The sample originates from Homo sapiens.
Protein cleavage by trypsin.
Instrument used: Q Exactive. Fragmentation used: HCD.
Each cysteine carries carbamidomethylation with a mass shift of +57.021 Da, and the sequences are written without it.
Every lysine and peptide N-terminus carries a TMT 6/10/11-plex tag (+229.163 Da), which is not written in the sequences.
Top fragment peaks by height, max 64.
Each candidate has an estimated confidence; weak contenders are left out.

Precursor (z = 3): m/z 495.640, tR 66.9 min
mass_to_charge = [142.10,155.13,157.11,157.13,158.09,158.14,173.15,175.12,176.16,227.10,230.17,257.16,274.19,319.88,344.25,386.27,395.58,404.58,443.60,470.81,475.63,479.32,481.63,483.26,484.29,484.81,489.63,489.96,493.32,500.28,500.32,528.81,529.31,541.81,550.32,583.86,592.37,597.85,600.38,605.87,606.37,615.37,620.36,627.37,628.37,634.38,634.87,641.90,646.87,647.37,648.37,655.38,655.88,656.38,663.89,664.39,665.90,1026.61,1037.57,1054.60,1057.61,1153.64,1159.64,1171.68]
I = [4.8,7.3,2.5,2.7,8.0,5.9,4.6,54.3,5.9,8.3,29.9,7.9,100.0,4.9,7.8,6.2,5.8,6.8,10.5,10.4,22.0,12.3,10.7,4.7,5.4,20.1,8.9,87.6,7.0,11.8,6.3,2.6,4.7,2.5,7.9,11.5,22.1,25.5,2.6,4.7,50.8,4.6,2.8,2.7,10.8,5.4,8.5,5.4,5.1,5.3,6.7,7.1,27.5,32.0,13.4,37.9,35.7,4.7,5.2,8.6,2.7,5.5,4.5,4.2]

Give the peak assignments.
* 175.12 = y1 +R
* 274.19 = y2 +V
* 500.28 = y4 +PE
* 550.32 = y7++ +NQK
* 386.27 = b1 +R
* 500.32 = b2 +N
* 628.37 = b3 +Q
* 493.32 = b4++ +K
* 606.37 = b6++ +PE
* 157.11 = y1-H2O
* 158.09 = y1-NH3
* 257.16 = y2-NH3
* 483.26 = y4-NH3
* 484.29 = y6-H2O++
* 541.81 = y7-NH3++
* 484.81 = b4-NH3++
* 597.85 = b6-NH3++
* 600.38 = a3
* 489.63 = prec-H2O+++
* 489.96 = prec-NH3+++
* 227.10 = int. PE
* 230.17 = whole tag

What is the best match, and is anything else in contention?
RNQKPEVR
Confidence in the match: 99%
Close rivals: -